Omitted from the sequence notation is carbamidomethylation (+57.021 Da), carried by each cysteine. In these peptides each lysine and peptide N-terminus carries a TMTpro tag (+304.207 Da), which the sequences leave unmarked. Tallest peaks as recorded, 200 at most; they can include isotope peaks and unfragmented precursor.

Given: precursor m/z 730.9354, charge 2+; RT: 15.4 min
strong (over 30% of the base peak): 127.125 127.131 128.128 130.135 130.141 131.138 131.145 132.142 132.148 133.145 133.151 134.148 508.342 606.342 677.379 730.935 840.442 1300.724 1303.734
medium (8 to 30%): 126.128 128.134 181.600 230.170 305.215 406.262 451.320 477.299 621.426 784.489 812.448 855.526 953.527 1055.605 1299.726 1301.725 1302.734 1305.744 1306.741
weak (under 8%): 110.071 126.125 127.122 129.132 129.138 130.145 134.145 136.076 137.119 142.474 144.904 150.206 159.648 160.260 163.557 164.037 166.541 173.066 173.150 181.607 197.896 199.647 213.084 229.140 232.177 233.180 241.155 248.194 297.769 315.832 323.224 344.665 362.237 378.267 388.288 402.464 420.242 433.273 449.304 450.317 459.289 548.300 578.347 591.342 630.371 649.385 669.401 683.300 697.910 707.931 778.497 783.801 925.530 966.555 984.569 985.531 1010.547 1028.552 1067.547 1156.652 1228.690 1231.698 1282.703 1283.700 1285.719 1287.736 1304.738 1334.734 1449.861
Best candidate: TAEAYLGK
P(correct): 99%
Other possibilities: -
Mods: only the fixed ones
Formula: C54[13C]14H111N11[15N]4O19
Calculated mass: 1459.8532 Da
Error: +2.1 ppm
Share of listed intensity explained: 77%
Bond coverage: 7 of 7
Source protein: Endoplasmic reticulum chaperone BiP (Hspa5, P20029)
Precursor neutral mass: 1459.856 Da
Residues the ladder does not order: none
Explained peaks: reporter (126.13); reporter (126.13); reporter (127.12); reporter (127.13); reporter (127.13); reporter (128.13); reporter (128.13); reporter (129.13); reporter (129.14); reporter (130.14); reporter (130.14); reporter (130.15); reporter (131.14); reporter (131.15); reporter (132.14); reporter (132.15); reporter (133.15); reporter (133.15); reporter (134.15); reporter (134.15); imm Y (136.08); intact tag (305.22); a1 (378.27); b1 (406.26); a2 (449.30); y1 (451.32); b2-H2O (459.29); b2 (477.30); y2 (508.34); a3 (578.35); b3 (606.34); y3 (621.43); a4 (649.39); b4 (677.38); precursor++ (730.94); y4 (784.49); a5 (812.45); b5 (840.44); y5 (855.53); a6 (925.53); b6 (953.53); y6-H2O (966.56); y6 (984.57); b7 (1010.55); y7 (1055.61)

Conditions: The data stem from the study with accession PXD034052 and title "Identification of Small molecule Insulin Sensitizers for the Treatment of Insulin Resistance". Sample origin: Mus musculus. Recorded for this sample: multiplex: pooled TMTpro-16plex channels of mixed experimental conditions. The digest was prepared with trypsin. Precursors were fragmented using HCD; instrument: Orbitrap Eclipse.